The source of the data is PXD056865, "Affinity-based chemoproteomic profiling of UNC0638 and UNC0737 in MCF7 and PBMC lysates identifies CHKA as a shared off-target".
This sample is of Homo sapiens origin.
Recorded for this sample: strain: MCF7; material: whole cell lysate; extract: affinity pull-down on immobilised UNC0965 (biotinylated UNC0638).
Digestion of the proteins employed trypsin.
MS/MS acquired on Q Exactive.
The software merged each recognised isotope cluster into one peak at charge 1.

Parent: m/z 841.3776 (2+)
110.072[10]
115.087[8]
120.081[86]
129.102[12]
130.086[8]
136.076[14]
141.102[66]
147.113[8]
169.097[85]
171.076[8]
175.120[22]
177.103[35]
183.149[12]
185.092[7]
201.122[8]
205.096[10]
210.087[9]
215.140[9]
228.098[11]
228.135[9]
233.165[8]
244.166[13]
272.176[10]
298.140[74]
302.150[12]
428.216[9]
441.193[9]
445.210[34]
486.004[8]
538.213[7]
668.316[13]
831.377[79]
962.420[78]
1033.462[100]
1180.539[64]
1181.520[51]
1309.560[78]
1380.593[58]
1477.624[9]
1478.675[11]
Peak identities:
mz,ion
175.12,y1
441.19,y3
668.32,y5
831.38,y6
962.42,y7
1033.46,y8
1180.54,y9
1309.56,y10
1380.59,y11
205.10,b2
302.15,b3
538.21,y4-NH3
177.10,a2
141.10,internal-PA-CO
169.10,internal-PA
228.14,internal-LN
298.14,internal-PAE
445.21,internal-FPAE
120.08,imm. F
136.08,imm. Y
Best hit: GFPAEFAMYLNYCR
How sure: firm
Mods: none | Chemical formula: C78H108N18O20S2 | Calculated mass: 1680.7429 Da | Cleavages seen: 10 of 13 | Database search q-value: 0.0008 | Residues whose order the peaks leave open: G1-F2, L10-N11, Y12-C13